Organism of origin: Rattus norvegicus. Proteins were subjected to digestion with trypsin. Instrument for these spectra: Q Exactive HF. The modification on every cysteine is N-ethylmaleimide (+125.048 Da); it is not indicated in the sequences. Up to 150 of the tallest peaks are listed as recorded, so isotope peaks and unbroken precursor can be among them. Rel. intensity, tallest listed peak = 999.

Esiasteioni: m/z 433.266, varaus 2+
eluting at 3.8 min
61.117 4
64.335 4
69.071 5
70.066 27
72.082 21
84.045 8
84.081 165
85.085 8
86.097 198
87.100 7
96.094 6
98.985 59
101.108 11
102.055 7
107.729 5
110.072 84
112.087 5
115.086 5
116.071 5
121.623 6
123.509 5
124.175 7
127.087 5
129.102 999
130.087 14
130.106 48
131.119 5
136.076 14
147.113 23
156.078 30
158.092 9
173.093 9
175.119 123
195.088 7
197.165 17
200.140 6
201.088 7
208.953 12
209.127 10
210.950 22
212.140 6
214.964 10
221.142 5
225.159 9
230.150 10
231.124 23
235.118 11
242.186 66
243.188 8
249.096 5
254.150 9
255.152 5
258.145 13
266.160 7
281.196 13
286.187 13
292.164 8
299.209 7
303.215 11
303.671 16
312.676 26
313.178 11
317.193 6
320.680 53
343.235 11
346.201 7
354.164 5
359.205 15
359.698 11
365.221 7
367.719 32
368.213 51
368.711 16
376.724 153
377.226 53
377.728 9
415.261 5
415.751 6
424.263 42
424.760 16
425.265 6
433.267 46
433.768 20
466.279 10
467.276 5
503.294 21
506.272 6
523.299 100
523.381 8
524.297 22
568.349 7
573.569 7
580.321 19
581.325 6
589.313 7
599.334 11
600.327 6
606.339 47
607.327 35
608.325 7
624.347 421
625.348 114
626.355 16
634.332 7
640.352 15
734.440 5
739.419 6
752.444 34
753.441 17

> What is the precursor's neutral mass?
The m/z less the proton mass (1.00728), all multiplied by 2, is 864.517 Da.

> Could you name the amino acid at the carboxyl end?
Arginine [R].

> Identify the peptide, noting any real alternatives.
  IKTGYKR (0.98)

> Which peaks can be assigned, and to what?
* 84.08 = Imm-K-NH3
* 85.09 = Imm-K-NH3 13C
* 86.10 = Imm-L/I
* 87.10 = Imm-L/I 13C
* 101.11 = Imm-K
* 112.09 = Imm-R-NH3
* 136.08 = Imm-Y
* 158.09 = y1-NH3
* 175.12 = y1
* 212.14 = internal KT-H2O
* 225.16 = b2-NH3
* 230.15 = internal KT
* 242.19 = b2
* 243.19 = b2 13C
* 286.19 = y2-NH3
* 292.16 = internal YK
* 303.22 = y2
* 303.67 = y5-H2O(2+)
* 312.68 = y5(2+)
* 313.18 = y5(2+) 13C
* 343.24 = b3
* 367.72 = y6-H2O(2+)
* 368.21 = y6-NH3(2+)
* 368.71 = y6-NH3(2+) 13C
* 376.72 = y6(2+)
* 377.23 = y6(2+) 13C
* 377.73 = y6(2+) 13C2
* 424.26 = parent-H2O(2+)
* 433.27 = parent(2+)
* 433.77 = parent(2+) 13C
* 466.28 = y3
* 506.27 = y4-NH3
* 523.30 = y4
* 606.34 = y5-H2O
* 607.33 = y5-NH3
* 608.33 = y5-NH3 13C
* 624.35 = y5
* 625.35 = y5 13C
* 626.36 = y5 13C2
* 752.44 = y6
* 753.44 = y6 13C

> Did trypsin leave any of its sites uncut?
Missed cleavage count: 2; located after K2 and K6.

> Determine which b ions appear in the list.
b2 and b3.

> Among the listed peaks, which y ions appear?
y1, y2, y3, y4, y5 and y6.

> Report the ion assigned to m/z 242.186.
That peak, m/z 242.186, is b2: the first 2 residues (IK), charge 1+.